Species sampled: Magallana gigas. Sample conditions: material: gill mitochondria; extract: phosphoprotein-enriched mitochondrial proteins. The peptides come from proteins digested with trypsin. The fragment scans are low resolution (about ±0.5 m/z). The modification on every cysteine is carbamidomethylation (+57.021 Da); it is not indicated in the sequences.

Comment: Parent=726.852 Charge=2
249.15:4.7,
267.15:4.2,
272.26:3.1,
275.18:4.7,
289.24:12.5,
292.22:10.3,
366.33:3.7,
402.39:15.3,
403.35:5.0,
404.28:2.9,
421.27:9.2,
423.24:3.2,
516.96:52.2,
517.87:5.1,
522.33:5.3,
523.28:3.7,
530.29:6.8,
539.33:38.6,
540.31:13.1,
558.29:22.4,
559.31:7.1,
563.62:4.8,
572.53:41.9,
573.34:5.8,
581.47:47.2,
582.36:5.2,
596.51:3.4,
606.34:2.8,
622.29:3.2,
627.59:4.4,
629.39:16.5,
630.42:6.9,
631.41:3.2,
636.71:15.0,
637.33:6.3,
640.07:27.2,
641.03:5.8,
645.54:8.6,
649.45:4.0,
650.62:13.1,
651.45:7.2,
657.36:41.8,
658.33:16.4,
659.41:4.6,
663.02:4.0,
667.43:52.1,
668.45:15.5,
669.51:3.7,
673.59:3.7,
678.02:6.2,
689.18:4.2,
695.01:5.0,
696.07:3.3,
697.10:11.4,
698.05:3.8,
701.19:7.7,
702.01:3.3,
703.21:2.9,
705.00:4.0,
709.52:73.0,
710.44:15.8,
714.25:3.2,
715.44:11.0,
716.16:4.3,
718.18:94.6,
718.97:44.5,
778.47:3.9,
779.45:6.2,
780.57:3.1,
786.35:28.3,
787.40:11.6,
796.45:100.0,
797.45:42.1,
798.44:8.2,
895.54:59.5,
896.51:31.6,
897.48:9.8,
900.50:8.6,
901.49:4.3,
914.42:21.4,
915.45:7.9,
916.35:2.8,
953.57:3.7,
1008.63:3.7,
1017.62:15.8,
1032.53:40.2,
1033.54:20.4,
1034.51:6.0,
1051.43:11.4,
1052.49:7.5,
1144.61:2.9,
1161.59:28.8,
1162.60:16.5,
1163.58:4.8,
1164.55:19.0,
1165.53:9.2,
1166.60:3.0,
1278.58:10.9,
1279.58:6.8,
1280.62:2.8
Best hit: YQEHVEQHINR (99%)
Molecular formula: C62H93N21O20
Calculated monoisotopic mass: 1451.6906 Da
Cleavages seen: 10 of 10
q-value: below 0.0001
Observed mass: 1451.689 Da
Stretches of unproven order: none
Interpreted peaks:
275.18 b2-NH3
289.24 y2
292.22 b2
402.39 y3
403.35 y3 isotope
421.27 b3
516.96 y8++
522.33 y4-NH3
530.29 a4
539.33 y4
558.29 b4
559.31 b4 isotope
581.47 y9++
640.07 b10++
645.54 y10++
657.36 b5
658.33 b5 isotope
667.43 y5
668.45 y5 isotope
718.18 parent-H2O++
778.47 y6-H2O
779.45 y6-NH3
780.57 y6-NH3 isotope
786.35 b6
787.40 b6 isotope
796.45 y6
797.45 y6 isotope
895.54 y7
896.51 y7 isotope
914.42 b7
915.45 b7 isotope
1032.53 y8
1033.54 y8 isotope
1051.43 b8
1052.49 b8 isotope
1144.61 y9-NH3
1161.59 y9
1162.60 y9 isotope
1164.55 b9
1165.53 b9 isotope
1278.58 b10
1279.58 b10 isotope